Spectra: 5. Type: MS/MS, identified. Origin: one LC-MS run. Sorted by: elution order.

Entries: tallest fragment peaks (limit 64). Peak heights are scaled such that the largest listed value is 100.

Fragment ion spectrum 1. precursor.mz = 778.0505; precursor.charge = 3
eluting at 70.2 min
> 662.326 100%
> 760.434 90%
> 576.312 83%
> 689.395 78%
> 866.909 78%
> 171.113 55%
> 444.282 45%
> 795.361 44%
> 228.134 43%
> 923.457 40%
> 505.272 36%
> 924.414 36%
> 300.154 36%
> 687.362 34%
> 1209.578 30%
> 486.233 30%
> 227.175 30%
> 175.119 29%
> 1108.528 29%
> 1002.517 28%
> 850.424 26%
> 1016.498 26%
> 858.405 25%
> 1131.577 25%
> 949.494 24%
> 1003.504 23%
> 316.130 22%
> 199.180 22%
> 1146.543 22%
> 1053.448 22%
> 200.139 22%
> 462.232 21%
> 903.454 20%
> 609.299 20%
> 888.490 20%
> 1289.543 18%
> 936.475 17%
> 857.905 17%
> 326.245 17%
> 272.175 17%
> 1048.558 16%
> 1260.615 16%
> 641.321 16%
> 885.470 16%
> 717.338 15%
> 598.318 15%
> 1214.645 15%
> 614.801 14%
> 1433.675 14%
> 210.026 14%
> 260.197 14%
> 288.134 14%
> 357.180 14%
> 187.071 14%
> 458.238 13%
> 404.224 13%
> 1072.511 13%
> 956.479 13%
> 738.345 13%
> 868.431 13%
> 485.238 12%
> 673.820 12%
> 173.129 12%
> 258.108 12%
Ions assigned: y1 at 175.119 | a2 at 200.139 | b2 at 228.134 | b3 at 357.180 | y3 at 404.224 | b4 at 485.238 | y4 at 505.272 | y5 at 576.312 | b5 at 598.318 | y6 at 689.395 | y7 at 760.434 | b8-NH3 at 868.431 | b8 at 885.470 | y8 at 888.490 | y9 at 1002.517 | y10 at 1131.577 | y11 at 1260.615
Likeliest peptide: VQEQLSSLWEENQALATQTR selected as M+1 [0.85]
PTMs: none
Molecular formula: C99H159N29O36
Share of listed intensity explained: 32%
Taxon: Homo sapiens
Precursor neutral mass: 2331.130 Da (M+1 peak)
Residues the ladder does not order: V1-Q2, S6-L8, Q18-T19

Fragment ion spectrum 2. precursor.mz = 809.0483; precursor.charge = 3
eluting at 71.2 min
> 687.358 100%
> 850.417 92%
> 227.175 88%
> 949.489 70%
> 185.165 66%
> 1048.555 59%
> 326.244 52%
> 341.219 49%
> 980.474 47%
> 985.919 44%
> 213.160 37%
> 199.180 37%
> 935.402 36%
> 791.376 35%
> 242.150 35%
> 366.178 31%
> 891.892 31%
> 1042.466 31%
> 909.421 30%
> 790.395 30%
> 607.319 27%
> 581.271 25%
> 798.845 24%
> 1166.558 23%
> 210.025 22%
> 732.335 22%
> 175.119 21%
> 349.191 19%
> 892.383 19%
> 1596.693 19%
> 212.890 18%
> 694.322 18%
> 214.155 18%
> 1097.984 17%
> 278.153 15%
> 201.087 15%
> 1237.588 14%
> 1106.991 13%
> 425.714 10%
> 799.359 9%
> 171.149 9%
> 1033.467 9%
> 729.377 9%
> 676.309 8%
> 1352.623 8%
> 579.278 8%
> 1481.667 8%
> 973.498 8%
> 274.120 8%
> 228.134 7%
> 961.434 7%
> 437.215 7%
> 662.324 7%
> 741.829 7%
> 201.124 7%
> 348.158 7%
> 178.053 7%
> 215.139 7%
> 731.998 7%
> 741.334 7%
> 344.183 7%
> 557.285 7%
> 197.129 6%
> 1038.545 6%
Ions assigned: a2 at 185.165 | b2 at 213.160 | y2 at 278.153 | b3 at 341.219 | y3 at 349.191 | y5 at 579.278 | y6-H2O at 676.309 | y13-H2O++ at 732.335 | y13++ at 741.334 | y13++ 13C at 741.829 | y14++ at 798.845 | y15++ at 891.892 | y8 at 909.421 | y16++ at 935.402 | y9 at 980.474 | y17++ at 985.919 | y18-H2O++ at 1033.467 | y18++ at 1042.466 | y19-NH3++ at 1097.984 | y10 at 1166.558 | y11 at 1237.588 | y12 at 1352.623 | y13 at 1481.667 | y14 at 1596.693
Likeliest peptide: VLQLTSWDEDAWASKDTEAMK selected as M+1 [0.85]
PTMs: none
Molecular formula: C106H162N26O37S
Share of listed intensity explained: 37%
Taxon: Homo sapiens
Precursor neutral mass: 2424.123 Da (M+1 peak)
Residues the ladder does not order: V1-L2, S14-D16, T17-E18, M20-K21

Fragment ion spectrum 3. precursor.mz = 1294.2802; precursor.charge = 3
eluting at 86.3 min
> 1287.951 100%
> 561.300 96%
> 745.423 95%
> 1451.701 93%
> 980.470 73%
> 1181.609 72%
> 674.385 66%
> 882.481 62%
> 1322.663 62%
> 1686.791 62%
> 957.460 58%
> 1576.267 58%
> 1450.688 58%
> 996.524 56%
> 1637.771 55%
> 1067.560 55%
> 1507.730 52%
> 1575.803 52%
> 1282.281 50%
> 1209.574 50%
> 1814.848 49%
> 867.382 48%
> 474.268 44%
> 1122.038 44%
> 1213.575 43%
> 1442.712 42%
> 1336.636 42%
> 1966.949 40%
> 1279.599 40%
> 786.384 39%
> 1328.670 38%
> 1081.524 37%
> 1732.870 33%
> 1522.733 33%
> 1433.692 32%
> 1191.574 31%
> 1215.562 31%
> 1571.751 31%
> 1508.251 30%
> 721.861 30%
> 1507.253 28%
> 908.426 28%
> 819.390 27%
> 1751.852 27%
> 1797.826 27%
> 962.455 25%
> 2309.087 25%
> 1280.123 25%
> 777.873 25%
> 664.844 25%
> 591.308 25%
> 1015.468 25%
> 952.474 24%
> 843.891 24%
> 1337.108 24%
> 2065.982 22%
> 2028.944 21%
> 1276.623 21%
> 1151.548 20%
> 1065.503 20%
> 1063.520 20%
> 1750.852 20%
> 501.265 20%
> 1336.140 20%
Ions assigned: y4 at 474.268 | y5 at 561.300 | y11++ at 591.308 | y12++ at 664.844 | y6 at 674.385 | y13++ at 721.861 | y7 at 745.423 | y14-NH3++ at 777.873 | y14++ at 786.384 | b15++ at 819.390 | y15++ at 843.891 | b8 at 867.382 | y8 at 882.481 | a9 at 952.474 | y17++ at 957.460 | b9-H2O at 962.455 | b9 at 980.470 | y9 at 996.524 | b10-H2O at 1063.520 | y19++ at 1065.503 | y10 at 1067.560 | b10 at 1081.524 | y20++ at 1122.038 | y11 at 1181.609 | b11-H2O at 1191.574 | b11 at 1209.574 | y23++ at 1279.599 | p-H2O+++ at 1287.951 | b12 at 1322.663 | y12 at 1328.670 | y24++ at 1336.140 | y24++ 13C at 1336.636 | b13-H2O at 1433.692 | y13 at 1442.712 | y26++ at 1450.688 | b13 at 1451.701 | b14 at 1522.733 | y14 at 1571.751 | b15 at 1637.771 | y15 at 1686.791 | b16 at 1750.852 | b16 13C at 1751.852 | y16-NH3 at 1797.826 | y16 at 1814.848 | b18 at 1966.949 | y18 at 2028.944 | b19 at 2065.982 | b21 at 2309.087
Likeliest peptide: EIGEATEHLTQLEADLTDVQDENFNANHALSGLER selected as M+1 [0.90]
PTMs: none
Molecular formula: C163H255N47O63
Share of listed intensity explained: 80%
Taxon: Homo sapiens
Precursor neutral mass: 3879.819 Da (M+1 peak)
Residues the ladder does not order: E1-H8, G32-R35

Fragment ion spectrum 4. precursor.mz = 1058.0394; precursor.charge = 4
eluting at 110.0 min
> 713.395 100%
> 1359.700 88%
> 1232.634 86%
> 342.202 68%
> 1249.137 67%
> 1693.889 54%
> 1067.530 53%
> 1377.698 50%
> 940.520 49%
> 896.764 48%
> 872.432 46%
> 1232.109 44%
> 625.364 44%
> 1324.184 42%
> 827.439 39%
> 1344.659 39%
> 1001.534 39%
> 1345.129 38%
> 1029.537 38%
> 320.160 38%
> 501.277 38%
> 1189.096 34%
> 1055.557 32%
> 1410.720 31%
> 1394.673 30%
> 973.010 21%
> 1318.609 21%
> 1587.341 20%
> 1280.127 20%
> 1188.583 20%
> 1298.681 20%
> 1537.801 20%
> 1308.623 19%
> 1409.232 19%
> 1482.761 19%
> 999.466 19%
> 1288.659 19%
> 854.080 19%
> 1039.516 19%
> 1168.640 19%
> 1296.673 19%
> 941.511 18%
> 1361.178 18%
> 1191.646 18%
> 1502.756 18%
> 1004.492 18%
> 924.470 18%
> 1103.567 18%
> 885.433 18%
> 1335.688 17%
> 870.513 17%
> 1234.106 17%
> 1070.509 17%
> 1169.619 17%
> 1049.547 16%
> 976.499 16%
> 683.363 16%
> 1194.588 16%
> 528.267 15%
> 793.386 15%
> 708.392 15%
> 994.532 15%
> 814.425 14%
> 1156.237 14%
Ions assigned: b3 at 342.202 | b5 at 528.267 | y6 at 713.395 | y7 at 827.439 | y8 at 940.520 | y9 at 1055.557 | y19++ at 1067.530 | y10 at 1168.640 | y21++ at 1188.583 | y22++ at 1232.109 | y23-NH3++ at 1280.127 | y23++ at 1288.659 | y24++ at 1324.184 | y25++ at 1359.700 | b14-NH3 at 1394.673 | y26++ at 1409.232 | y15 at 1693.889
Likeliest peptide: DLIADSNPMVVANAVAALSEISESHPNSNLLDLNPQNINK selected as M+1 [0.85]
PTMs: none
Molecular formula: C180H295N51O64S
Share of listed intensity explained: 37%
Taxon: Homo sapiens
Precursor neutral mass: 4228.128 Da (M+1 peak)
Residues the ladder does not order: D1-I3, A4-D5, S6-A14, E20-I21, S22-H25, P26-L30, P35-K40

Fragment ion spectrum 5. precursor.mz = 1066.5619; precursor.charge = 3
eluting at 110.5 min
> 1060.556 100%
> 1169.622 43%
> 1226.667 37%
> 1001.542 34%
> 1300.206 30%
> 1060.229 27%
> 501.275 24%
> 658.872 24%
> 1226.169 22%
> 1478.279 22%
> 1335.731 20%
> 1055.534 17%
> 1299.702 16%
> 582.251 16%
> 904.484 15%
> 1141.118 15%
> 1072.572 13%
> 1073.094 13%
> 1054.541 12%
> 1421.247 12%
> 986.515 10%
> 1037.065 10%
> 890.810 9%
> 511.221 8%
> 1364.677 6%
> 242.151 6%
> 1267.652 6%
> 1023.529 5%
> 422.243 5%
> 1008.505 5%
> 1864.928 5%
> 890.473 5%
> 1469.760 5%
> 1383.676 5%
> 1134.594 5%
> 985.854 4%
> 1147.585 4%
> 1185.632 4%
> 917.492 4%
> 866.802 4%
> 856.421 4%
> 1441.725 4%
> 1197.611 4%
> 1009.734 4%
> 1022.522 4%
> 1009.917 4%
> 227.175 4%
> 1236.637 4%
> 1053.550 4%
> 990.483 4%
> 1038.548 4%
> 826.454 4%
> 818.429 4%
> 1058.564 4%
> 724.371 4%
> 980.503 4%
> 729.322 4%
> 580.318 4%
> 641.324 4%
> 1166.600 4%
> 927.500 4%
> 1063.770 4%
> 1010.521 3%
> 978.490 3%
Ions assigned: b2 at 242.151 | y7++ at 422.243 | b5-NH3 at 511.221 | b6-NH3 at 582.251 | y11++ at 658.872 | b7-NH3 at 729.322 | y7-NH3 at 826.454 | y17++ at 1037.065 | p-H2O+++ at 1060.229 | p-NH3+++ at 1060.556 | y18++ at 1072.572 | y19++ at 1141.118 | y20++ at 1169.622 | y21++ at 1226.169 | y21++ 13C at 1226.667 | y22++ at 1299.702 | y22++ 13C at 1300.206 | y25++ at 1421.247 | y26-NH3++ at 1469.760 | y26++ at 1478.279
Likeliest peptide: QLNGDAFIGHALQWTLDNVFLSTPNLRR selected as M+1 [0.85]
PTMs: none
Molecular formula: C144H222N42O41
Share of listed intensity explained: 58%
Taxon: Homo sapiens
Precursor neutral mass: 3196.664 Da (M+1 peak)
Residues the ladder does not order: Q1-L2, G4-A6, L12-D17, N18-L21, S22-R28

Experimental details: Species sampled: Homo sapiens. Recorded for this sample: material: lung tissue; clinical group: adjacent non-malignant lung tissue; method: nanoLC-MS/MS, Q Exactive Plus, data-dependent, label-free. Protease used: trypsin. MS2 fragmentation method: HCD.